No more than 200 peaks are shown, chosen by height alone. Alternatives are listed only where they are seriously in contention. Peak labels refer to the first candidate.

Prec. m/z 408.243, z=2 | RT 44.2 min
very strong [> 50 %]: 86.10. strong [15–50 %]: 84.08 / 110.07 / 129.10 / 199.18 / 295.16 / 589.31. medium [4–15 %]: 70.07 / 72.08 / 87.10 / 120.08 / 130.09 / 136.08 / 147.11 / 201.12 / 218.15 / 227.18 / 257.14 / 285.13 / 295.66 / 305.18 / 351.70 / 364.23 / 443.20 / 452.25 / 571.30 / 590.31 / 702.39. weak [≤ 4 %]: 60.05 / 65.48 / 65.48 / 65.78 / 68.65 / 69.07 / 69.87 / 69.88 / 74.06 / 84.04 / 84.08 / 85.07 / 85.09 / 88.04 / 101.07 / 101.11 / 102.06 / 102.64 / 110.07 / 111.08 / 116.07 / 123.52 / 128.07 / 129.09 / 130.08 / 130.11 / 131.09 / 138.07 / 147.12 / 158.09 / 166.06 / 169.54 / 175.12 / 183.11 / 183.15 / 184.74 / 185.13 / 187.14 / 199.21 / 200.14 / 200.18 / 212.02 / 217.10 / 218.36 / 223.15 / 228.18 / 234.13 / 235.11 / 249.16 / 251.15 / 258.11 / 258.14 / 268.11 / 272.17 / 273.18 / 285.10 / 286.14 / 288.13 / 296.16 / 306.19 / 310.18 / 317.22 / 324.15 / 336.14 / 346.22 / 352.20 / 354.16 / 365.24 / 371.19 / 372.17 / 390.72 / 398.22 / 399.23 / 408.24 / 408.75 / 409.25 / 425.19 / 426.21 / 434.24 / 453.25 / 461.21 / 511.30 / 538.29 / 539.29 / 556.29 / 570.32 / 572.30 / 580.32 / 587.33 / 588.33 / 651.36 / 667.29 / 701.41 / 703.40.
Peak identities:
86.10: imm. L/I
199.18: a2
295.16: y5++
589.31: y5
110.07: imm. H
129.10: y1-H2O
84.08: imm. K-NH3
285.13: int. HF
147.11: y1
452.25: y4
130.09: y1-NH3
305.18: y3
295.66: y5++ 13C
351.70: y6++
590.31: y5 13C
364.23: b3
218.15: y2
87.10: imm. L/I 13C
257.14: int. HF-CO
201.12: y2-NH3
443.20: int. HFSA
571.30: y5-H2O
120.08: imm. F
227.18: b2
702.39: y6
200.18: a2 13C
372.17: int. HFS
408.24: prec++
251.15: int. IH
352.20: y6++ 13C
453.25: y4 13C
286.14: int. HF 13C
306.19: y3 13C
346.22: b3-H2O
434.24: y4-H2O
572.30: y5-H2O 13C
130.11: y1-H2O 13C
200.14: y2-H2O
408.75: prec++ 13C
398.22: int. IHF
703.40: y6 13C
101.11: imm. K
365.24: b3 13C
511.30: b4
131.09: y1-NH3 13C
258.14: int. HF-CO 13C
217.10: int. FS-H2O
111.08: imm. H 13C
228.18: b2 13C
223.15: int. IH-CO
60.05: imm. S
399.23: prec-H2O++
651.36: b6-H2O
580.32: b5-H2O
296.16: y5++ 13C2
235.11: int. FS
85.09: imm. K-NH3 13C
409.25: prec++ 13C2
Peptide call: LIHFSAK, 0.99
PTMs: none
Calculated monoisotopic mass: 814.4701 Da
Intensity explained: 88%
Cleavages seen: 6 of 6
Protein: Proprotein convertase subtilisin/kexin type 9 (PCSK9, Q8NBP7)
Protein positions: 415-421
Protein's organism: Homo sapiens
Residues whose order the peaks leave open: none

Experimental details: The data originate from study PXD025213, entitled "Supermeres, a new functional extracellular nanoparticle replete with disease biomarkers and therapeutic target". Taxon: Homo sapiens. Protein digestion was performed with trypsin. Fragment spectra were generated by HCD and measured on Q Exactive Plus.